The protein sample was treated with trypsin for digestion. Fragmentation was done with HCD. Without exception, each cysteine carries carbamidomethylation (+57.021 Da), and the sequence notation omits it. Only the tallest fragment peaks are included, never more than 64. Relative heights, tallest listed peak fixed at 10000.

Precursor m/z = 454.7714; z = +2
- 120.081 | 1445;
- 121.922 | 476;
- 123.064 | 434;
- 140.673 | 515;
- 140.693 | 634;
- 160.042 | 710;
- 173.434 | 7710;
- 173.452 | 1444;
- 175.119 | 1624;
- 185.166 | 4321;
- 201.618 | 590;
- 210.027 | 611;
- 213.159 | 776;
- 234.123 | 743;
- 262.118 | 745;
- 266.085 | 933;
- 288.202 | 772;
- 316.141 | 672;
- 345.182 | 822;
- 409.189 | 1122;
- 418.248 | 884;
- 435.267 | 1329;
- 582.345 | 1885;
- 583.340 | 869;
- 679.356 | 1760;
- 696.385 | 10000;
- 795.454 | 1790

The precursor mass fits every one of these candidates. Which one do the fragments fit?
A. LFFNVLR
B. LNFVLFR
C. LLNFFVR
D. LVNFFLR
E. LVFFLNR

D
Tally of matched b and y ions: 3 for A, 3 for B, 2 for C, 7 for D and 4 for E.

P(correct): 99%
Assigned peaks: y1 = 175.119 | y2 = 288.202 | y3 = 435.267 | y4 = 582.345 | y5 = 696.385 | y6 = 795.454 | b2 = 213.159 | y3-NH3 = 418.248 | y5-NH3 = 679.356 | a2 = 185.166 | internal-NF-CO = 234.123 | internal-NF = 262.118 | internal-NFF = 409.189 | Imm-F = 120.081